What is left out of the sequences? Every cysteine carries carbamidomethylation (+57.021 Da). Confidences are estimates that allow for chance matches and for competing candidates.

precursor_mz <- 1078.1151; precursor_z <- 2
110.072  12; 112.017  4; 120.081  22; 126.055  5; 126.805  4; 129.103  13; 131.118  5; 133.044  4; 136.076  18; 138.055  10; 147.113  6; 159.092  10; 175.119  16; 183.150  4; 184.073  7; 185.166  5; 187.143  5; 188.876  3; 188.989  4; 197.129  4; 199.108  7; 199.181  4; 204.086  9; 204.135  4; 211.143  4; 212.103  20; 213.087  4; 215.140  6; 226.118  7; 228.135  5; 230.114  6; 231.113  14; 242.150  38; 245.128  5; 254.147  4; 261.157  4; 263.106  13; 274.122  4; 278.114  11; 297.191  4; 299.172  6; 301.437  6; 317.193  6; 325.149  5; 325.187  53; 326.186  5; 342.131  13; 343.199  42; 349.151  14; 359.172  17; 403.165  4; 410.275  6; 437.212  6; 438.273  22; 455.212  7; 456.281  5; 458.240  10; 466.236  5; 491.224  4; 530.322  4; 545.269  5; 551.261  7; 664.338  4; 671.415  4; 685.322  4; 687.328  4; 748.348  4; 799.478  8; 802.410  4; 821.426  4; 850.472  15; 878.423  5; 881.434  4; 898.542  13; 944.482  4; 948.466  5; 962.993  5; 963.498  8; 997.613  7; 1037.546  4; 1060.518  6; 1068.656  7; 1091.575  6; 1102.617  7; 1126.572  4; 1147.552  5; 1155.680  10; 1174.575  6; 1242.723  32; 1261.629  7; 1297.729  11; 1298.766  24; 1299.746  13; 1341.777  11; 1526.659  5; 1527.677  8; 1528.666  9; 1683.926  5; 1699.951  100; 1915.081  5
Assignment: IQTIPNFVSSAVVQQLLAAR (99%)
Mods: none
Molecular formula: C97H163N27O28
Theoretical neutral mass: 2154.2161 Da
Mass error: -0.2 ppm
Share of listed intensity explained: 51%
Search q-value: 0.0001
From protein: Mediator of RNA polymerase II transcription subunit 23 (med23, Q5RIW8)
Observed mass: 2154.216 Da
Order taken from the database: I1-Q2, P5-F7, Q15-L17
Assigned peaks:
120.081	F immonium
175.119	y1
183.150	int. IP-CO
187.143	int. TI-CO
197.129	int. TI-H2O
211.143	int. IP
212.103	int. PN
215.140	int. TI
228.135	int. VQ
230.114	int. QT
242.150	b2
317.193	y3
325.187	b3-H2O
343.199	b3
359.172	int. PNF
438.273	b4-H2O
456.281	b4
458.240	int. PNFV
545.269	int. PNFVS
671.415	y6
799.478	y7
850.472	y16^2
898.542	y8
997.613	y9
1068.656	y10
1155.680	y11
1242.723	y12
1341.777	y13
1699.951	y16

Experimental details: The origin of the sample is Danio rerio. Sample details: material: gastrointestinal tract. Proteins were subjected to digestion with trypsin. How were the spectra acquired? On Q Exactive HF, using HCD.